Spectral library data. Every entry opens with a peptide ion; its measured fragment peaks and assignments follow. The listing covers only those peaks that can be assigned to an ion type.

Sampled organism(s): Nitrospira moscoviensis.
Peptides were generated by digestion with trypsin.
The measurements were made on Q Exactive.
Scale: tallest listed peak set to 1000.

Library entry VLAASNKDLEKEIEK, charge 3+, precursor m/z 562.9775
185.164 [1000] "a2"
129.102 [618] "y1-H2O"
147.112 [492] "y1"
130.086 [356] "y1-NH3"
258.144 [333] "y2-H2O"
213.159 [310] "b2"
276.154 [250] "y2"
737.891 [241] "y13^2+"
702.368 [170] "y12^2+"
646.374 [117] "y5"
1003.516 [103] "y8"
794.434 [103] "y14^2+"
518.277 [89] "y4"
344.156 [73] "internal AASN"
389.239 [68] "y3"
ID confidence: very high, 99%

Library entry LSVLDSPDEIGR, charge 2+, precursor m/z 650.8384
773.371 [1000] "y7"
282.181 [887] "b3-H2O"
888.398 [812] "y8"
175.118 [765] "y1"
686.339 [586] "y6"
201.122 [569] "b2"
1001.472 [478] "y9"
173.127 [388] "a2"
474.266 [330] "y4"
158.092 [254] "y1-NH3"
183.113 [204] "b2-H2O"
187.106 [165] "internal SV"
ID confidence: very high, 99%